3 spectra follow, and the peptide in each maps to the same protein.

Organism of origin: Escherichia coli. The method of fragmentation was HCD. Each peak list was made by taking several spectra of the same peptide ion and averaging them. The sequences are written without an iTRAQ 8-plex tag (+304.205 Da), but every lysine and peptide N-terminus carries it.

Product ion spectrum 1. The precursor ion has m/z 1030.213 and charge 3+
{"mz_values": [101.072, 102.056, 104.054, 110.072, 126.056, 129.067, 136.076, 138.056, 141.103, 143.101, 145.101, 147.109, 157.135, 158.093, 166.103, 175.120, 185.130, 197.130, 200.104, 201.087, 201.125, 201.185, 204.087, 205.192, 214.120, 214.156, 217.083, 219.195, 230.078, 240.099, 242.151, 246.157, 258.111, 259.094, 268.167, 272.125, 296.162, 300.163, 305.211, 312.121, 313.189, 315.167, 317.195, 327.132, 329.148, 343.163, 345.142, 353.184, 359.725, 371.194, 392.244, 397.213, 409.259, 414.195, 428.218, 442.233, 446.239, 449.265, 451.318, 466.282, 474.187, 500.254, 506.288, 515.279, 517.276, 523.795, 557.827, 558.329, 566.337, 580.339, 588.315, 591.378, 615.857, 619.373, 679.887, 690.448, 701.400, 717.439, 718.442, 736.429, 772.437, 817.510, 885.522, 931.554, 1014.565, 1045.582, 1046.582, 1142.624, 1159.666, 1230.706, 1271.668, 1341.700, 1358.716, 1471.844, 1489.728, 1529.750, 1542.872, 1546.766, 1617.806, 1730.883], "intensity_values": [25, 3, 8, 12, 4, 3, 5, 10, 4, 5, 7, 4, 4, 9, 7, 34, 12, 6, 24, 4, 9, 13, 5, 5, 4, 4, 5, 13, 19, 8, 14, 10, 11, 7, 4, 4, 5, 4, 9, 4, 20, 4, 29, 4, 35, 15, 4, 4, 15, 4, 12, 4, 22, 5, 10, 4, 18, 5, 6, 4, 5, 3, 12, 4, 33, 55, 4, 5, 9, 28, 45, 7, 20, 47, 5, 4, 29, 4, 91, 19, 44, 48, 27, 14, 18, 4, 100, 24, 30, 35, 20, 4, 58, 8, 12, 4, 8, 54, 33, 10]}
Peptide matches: {"SGGLVVNDIAQLAGMSEQEIALAAEAAR": 0.99}
Peak labels: b8 (1046.58) | b5 (718.44) | y15 (1546.77) | b6 (817.51) | b4 (619.37) | y6 (588.32) | y8 (772.44) | b10 (1230.71) | VND internal (329.15) | y1 (175.12) | y5 (517.28) | y16 (1617.81) | b9 (1159.67) | y7 (701.40) | y3 (317.20) | y9 (885.52) | imm. Q (101.07) | y11 (1142.62) | AQ internal (200.10) | y12 (1271.67) | VVN internal (313.19) | ND internal (230.08) | y4 (446.24) | y10 (1014.57) | NDI internal (343.16) | b7 (931.55) | QL internal (242.15) | IA internal (185.13) | b1 (392.24) | b3 (506.29) | y14 (1489.73) | EQ internal (258.11) | y2 (246.16) | VVND internal (428.22) | tag ion (305.21) | y1-NH3 (158.09) | b12 (1471.84) | b13 (1542.87) | EQ-H2O internal (240.10) | imm. M (104.05) | a4 (591.38) | SE internal (217.08) | NDIA internal (414.20) | b2 (449.27) | SEQE internal (474.19) | QL-CO internal (214.16) | SEQ-H2O internal (327.13) | y15-NH3 (1529.75) | AAE internal (272.13) | IA-CO internal (157.14) | VN internal (214.12) | SEQ internal (345.14) | AE internal (201.09) | y3-NH3 (300.16) | a5 (690.45) | QEI-H2O internal (353.18) | VNDI internal (442.23) | QEI internal (371.19) | AG internal (129.07) | y5-NH3 (500.25) | imm. E (102.06)

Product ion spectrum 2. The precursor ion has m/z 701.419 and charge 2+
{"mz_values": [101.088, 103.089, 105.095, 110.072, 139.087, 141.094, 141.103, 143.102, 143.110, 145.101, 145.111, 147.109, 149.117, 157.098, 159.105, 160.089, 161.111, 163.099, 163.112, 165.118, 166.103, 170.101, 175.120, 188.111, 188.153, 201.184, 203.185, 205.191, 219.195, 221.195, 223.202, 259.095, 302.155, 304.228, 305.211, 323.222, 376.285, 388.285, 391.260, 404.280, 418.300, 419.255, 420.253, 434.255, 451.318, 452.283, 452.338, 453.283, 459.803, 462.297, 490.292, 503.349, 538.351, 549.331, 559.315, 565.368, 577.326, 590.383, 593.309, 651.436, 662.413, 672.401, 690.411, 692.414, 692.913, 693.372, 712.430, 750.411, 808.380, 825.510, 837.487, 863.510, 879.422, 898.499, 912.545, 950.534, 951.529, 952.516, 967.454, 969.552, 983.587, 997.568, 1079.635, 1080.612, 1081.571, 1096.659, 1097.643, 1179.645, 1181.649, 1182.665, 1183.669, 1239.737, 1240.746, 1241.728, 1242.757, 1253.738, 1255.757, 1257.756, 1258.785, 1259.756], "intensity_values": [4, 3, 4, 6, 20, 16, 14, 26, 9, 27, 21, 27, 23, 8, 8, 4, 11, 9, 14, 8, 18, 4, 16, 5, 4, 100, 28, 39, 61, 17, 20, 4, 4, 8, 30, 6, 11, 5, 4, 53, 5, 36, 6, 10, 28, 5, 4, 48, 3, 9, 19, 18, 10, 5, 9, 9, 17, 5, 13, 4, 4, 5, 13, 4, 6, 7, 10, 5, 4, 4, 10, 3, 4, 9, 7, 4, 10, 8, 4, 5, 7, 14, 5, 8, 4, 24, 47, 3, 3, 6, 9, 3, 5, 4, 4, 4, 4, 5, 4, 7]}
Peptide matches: {"NASLFNK": 0.99}
Peak labels: b1 (419.26) | tag ion (305.21) | y1 (451.32) | b2 (490.29) | b3 (577.33) | b4 (690.41) | y3 (712.43) | b6 (951.53) | b5 (837.49) | y2 (565.37) | b3-H2O (559.32) | a2 (462.30) | y5 (912.55) | y6 (983.59) | b1 M+1 (420.25) | parent-NH3++ (692.91) | b4-H2O (672.40) | a3 (549.33) | a4 (662.41) | parent-H2O++ (692.41) | y4 (825.51) | a1 (391.26)

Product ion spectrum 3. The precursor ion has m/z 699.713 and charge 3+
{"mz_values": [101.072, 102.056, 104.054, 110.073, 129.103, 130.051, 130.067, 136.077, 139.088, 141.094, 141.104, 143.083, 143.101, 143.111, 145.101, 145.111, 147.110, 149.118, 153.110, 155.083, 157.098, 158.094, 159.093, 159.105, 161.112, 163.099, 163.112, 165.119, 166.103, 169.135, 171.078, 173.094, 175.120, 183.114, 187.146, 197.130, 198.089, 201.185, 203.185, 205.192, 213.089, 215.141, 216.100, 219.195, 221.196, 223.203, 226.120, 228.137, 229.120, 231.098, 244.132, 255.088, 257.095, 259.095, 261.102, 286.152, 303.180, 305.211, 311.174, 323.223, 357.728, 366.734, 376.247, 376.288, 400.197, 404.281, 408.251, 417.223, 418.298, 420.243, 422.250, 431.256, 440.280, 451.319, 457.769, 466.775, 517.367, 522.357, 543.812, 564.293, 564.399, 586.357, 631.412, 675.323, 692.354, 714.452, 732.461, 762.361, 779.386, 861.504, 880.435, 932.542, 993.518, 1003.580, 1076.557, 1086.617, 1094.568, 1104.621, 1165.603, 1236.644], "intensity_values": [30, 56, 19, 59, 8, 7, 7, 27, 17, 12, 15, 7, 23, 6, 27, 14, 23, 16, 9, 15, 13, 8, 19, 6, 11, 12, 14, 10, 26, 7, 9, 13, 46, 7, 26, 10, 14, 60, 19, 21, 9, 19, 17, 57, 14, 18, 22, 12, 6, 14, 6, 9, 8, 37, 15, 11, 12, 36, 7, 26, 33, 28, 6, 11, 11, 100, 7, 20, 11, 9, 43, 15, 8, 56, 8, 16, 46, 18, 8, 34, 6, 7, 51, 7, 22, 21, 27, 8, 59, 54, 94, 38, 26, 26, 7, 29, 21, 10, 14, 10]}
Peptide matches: {"VLNTEAATLTSQFNQR": 0.99}
Peak labels: b1 (404.28) | y7 (880.44) | y6 (779.39) | imm. E (102.06) | b5 (861.50) | b3 (631.41) | b2 (517.37) | y1 (175.12) | b6 (932.54) | tag ion (305.21) | y4 (564.29) | imm. Q (101.07) | b8-H2O (1086.62) | b4 (732.46) | y8 (993.52) | b7 (1003.58) | AAT-H2O internal (226.12) | y5 (692.35) | y9 (1094.57) | b4-H2O (714.45) | y3 (417.22) | y10 (1165.60) | y2 (303.18) | y3-NH3 (400.20) | a1 (376.29) | y2-NH3 (286.15) | y11 (1236.64) | b8 (1104.62) | y6-NH3 (762.36) | y1-NH3 (158.09) | y5-NH3 (675.32) | y9-H2O (1076.56) | AAT internal (244.13)

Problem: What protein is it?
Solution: Dipeptidyl carboxypeptidase (dcp, P24171).

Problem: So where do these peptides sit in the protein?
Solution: VLNTEAATLTSQFNQR (160-175), SGGLVVNDIAQLAGMSEQEIALAAEAAR (182-209), NASLFNK (538-544).

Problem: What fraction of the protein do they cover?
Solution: Coverage 7% (51/681 residues).